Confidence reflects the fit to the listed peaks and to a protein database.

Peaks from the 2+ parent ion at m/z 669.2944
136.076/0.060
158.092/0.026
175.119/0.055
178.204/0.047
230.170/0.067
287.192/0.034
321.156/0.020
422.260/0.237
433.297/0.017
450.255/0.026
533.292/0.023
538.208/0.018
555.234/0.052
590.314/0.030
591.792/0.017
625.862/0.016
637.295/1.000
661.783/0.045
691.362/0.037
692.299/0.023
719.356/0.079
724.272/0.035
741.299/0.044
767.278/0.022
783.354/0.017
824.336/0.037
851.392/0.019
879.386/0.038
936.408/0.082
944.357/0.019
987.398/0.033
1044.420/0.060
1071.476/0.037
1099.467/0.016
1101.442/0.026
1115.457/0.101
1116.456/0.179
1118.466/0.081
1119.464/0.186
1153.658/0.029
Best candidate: [+229.1629]-GYM[+15.9949]GEC[+57.0215]GYR - 99%
Calculated monoisotopic mass: 1336.5743 Da | Intensity explained: 68% | From protein: Alanine aminotransferase 2 (Gpt2, Q8BGT5) | Location: 341-349 | Taxon: Mus musculus | Residues the ladder does not order: G4-E5, C6-Y8
Assigned peaks:
136.076 imm(Y)
158.092 y1-NH3
175.119 y1
230.170 tag ion
287.192 b1
321.156 y2-NH3
422.260 a2
450.255 b2
533.292 b3-CH4SO
538.208 y4-NH3
555.234 y4
590.314 b4-CH4SO
637.295 parent-CH4SO^2
719.356 b5-CH4SO
724.272 y6-NH3
741.299 y6
783.354 b5
824.336 y7-CH4SO
879.386 b6-CH4SO
936.408 b7-CH4SO
987.398 y8-CH4SO
1099.467 b8-CH4SO

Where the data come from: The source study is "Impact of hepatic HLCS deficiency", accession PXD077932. The sample was taken from Mus musculus. Sample conditions: run type: fraction series; material: liver; genotype: Hlcs floxed; time: 24 h fasted; tmt mix: eGFP-injected control and iCre-injected Hlcs liver knockout; fraction: 7. The protease used was trypsin. Spectra were acquired by HCD fragmentation; the instrument was Orbitrap Fusion Lumos.